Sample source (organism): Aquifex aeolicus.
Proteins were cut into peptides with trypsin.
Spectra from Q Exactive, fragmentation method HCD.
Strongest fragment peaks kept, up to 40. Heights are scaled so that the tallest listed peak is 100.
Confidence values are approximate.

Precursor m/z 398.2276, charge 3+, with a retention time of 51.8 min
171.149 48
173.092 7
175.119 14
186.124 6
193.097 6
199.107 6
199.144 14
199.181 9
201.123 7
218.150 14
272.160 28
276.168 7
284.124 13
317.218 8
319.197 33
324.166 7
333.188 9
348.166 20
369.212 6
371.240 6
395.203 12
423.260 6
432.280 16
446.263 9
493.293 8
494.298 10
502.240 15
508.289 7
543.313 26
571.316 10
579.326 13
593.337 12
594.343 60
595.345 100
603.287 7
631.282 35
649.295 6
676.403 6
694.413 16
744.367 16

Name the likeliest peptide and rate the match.
SVHAIAAPEGLK
Confidence: 99%

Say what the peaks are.
y5++ = 272.16, y3 = 317.22, b3 = 324.17, b4 = 395.20, y4 = 446.26, b5 = 508.29, y5 = 543.31, b6 = 579.33

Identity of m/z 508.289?
mz=508.289; ion=b5; description=the first 5 residues (SVHAI), charge 1+

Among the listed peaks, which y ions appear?
y3, y4 and y5.